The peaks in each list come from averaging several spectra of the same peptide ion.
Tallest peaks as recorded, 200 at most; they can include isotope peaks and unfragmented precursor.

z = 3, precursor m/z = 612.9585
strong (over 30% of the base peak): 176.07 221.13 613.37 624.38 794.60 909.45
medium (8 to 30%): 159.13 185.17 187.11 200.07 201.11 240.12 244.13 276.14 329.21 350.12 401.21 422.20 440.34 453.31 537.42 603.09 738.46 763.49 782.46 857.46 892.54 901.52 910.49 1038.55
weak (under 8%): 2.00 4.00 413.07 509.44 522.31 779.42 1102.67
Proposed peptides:
* EKAEEAAAGADGLSDFQK	90%
Backbone bonds with an ion: 7 of 17; Residues the ladder does not order: E1-A3, E4-G9, G12-L13, F16-K18
Peak assignments:
mz,ion
240.12,b2-H2O+
329.21,b3+
422.20,y3+
440.34,b4-H2O+
522.31,b11++
537.42,y4+
624.38,y5+
794.60,y7+
857.46,b9+
892.54,y8-NH3+
909.45,y8+

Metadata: The sample was prepared from Zea mays. Fragmentation method: HCD. MS2 resolution: low (0.5 m/z tolerance).